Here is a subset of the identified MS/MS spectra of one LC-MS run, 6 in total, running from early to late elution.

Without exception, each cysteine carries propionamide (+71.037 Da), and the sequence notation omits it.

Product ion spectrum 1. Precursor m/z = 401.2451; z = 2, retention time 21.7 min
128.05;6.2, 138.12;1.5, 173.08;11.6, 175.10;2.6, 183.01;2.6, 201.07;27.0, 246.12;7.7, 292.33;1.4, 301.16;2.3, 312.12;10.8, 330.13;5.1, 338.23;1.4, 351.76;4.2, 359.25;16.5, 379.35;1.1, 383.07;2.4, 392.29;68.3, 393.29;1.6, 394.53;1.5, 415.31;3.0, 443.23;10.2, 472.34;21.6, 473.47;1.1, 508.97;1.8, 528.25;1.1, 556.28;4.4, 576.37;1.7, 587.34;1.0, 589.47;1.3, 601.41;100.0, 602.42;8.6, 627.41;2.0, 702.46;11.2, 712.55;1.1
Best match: VTEIIAR (confidence 98%)
Modifications: none
Formula: C35H64N10O11
Calculated monoisotopic mass: 800.4756 Da
Precursor mass error: +0.1 ppm
Backbone bonds with an ion: 6 of 6
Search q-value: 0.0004
Assignments: 175.10 y1, 246.12 y2, 359.25 y3, 472.34 y4, 601.41 y5, 301.16 y5 2+, 702.46 y6, 351.76 y6 2+, 201.07 b2, 330.13 b3, 443.23 b4, 556.28 b5, 627.41 b6, 183.01 b2-H2O, 312.12 b3-H2O, 173.08 a2, 415.31 a4, 392.29 precursor-H2O 2+, 473.47 y4 iso1, 602.42 y5 iso1

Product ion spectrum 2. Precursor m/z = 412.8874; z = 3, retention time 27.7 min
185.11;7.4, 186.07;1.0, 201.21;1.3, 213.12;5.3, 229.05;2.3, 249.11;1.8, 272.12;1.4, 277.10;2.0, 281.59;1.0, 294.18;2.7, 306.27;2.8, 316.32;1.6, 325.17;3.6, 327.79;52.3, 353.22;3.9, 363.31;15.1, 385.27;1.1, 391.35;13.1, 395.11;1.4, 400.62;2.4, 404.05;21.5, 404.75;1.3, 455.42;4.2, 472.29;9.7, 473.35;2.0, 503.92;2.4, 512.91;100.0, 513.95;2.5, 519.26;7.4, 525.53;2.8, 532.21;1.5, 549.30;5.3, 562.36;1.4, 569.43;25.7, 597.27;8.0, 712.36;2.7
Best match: VLDAFESEKAK (confidence 90%)
Modifications: none
Formula: C55H89N13O19
Calculated monoisotopic mass: 1235.6398 Da
Precursor mass error: +0.5 ppm
Backbone bonds with an ion: 4 of 10
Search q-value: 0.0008
Assignments: 562.36 y5, 455.42 y8 2+, 512.91 y9 2+, 569.43 y10 2+, 213.12 b2, 185.11 a2

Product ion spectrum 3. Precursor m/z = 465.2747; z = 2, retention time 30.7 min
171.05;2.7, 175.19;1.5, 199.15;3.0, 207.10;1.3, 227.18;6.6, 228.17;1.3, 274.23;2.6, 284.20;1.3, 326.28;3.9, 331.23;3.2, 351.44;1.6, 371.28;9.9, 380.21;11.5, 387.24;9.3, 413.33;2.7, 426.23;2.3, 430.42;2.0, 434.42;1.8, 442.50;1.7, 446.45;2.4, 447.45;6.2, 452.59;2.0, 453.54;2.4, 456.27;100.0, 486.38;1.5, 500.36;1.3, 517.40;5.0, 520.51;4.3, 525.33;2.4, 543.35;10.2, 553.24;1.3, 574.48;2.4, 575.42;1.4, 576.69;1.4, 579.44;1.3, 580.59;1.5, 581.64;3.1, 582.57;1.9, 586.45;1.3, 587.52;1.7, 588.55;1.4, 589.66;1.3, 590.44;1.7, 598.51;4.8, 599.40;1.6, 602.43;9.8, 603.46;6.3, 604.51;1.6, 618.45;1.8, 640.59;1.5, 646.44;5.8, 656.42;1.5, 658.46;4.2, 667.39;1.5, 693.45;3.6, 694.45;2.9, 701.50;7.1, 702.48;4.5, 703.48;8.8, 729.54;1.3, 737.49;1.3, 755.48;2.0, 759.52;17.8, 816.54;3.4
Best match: LGTDGVIVR (confidence 99%)
Modifications: none
Formula: C40H72N12O13
Calculated monoisotopic mass: 928.5342 Da
Precursor mass error: +0.7 ppm
Backbone bonds with an ion: 4 of 8
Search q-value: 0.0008
Assignments: 274.23 y2, 658.46 y6, 759.52 y7, 380.21 y7 2+, 816.54 y8, 171.05 b2, 371.28 y7-H2O 2+, 426.23 b5-H2O, 525.33 b6-H2O, 387.24 b4 or y3, 543.35 b6 or y5, 456.27 precursor-H2O 2+

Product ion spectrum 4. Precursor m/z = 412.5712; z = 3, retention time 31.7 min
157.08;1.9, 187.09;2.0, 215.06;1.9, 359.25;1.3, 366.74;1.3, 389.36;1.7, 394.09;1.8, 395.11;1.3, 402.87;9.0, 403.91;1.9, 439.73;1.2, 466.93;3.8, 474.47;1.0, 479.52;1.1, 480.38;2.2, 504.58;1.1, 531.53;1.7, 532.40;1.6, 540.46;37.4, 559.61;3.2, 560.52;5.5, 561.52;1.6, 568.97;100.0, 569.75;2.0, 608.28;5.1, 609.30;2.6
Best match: VGFTVLKDQTK (confidence 90%)
Modifications: none
Formula: C56H94N14O17
Calculated monoisotopic mass: 1234.6921 Da
Precursor mass error: -0.3 ppm
Backbone bonds with an ion: 3 of 10
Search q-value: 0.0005
Assignments: 466.93 y8 2+, 540.46 y9 2+, 568.97 y10 2+

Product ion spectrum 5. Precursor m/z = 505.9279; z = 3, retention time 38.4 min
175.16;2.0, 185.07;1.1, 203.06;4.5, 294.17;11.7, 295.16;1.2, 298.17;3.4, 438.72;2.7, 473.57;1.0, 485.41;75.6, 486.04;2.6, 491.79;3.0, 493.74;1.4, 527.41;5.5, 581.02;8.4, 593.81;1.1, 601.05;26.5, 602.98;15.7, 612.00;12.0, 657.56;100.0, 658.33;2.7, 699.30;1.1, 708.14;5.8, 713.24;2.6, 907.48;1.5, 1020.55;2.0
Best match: TTLFAASTADKDFK (confidence 90%)
Modifications: none
Formula: C68H106N16O23
Calculated monoisotopic mass: 1514.7617 Da
Precursor mass error: +0.1 ppm
Backbone bonds with an ion: 6 of 13
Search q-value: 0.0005
Assignments: 294.17 y2, 491.79 y9 2+, 527.41 y10 2+, 601.05 y11 2+, 657.56 y12 2+, 438.72 y12 3+, 708.14 y13 2+, 203.06 b2, 612.00 b12 2+, 298.17 b3-H2O, 602.98 b12-H2O 2+

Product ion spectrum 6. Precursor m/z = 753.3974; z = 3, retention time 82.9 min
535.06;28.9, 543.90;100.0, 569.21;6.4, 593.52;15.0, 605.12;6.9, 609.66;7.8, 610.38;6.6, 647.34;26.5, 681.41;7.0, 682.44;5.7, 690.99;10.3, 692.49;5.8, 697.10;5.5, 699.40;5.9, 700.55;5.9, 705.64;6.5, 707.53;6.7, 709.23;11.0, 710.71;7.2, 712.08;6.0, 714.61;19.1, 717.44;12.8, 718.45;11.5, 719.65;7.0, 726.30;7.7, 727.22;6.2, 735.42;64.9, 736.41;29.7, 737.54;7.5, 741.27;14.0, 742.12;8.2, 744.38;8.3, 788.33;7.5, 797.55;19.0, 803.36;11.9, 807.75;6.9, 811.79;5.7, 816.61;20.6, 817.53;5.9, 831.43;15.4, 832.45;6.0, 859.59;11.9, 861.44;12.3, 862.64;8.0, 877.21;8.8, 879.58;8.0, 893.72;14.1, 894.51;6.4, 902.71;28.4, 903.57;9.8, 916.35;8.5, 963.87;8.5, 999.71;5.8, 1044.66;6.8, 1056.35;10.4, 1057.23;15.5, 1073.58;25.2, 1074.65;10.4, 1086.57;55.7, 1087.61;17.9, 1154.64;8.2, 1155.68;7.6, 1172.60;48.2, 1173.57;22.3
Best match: GIANVATGFLEVPQTIGQEWK (confidence 90%)
Modifications: none
Formula: C103H160N26O31
Calculated monoisotopic mass: 2257.1743 Da
Precursor mass error: -1.7 ppm
Backbone bonds with an ion: 8 of 20
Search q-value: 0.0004
Assignments: 647.34 y5, 861.44 y7, 1086.57 y9, 543.90 y9 2+, 593.52 y10 2+, 714.61 y12 2+, 816.61 y14 2+, 902.71 y16 2+, 1044.66 y19 2+, 831.43 b9, 1073.58 b11, 1172.60 b12, 699.40 b14 2+, 610.38 b7-NH3, 1154.64 b12-H2O, 797.55 b16-H2O 2+, 832.45 b9 iso1, 1074.65 b11 iso1, 1087.61 y9 iso1, 1155.68 b12-H2O iso1, 1173.57 b12 iso1

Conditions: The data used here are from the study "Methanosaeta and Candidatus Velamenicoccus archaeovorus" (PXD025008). Sample details: run type: fraction series; organism: Methanosaeta and Candidatus Velamenicoccus archaeovorus (enrichment culture); material: cells; medium: methanogenic medium with limonene as carbon source; fraction: gel slice 10. Proteins were digested with trypsin. Spectra were acquired by CID fragmentation; the instrument was LTQ Orbitrap Velos. Fragments were measured at unit resolution, so match them within 0.5 m/z.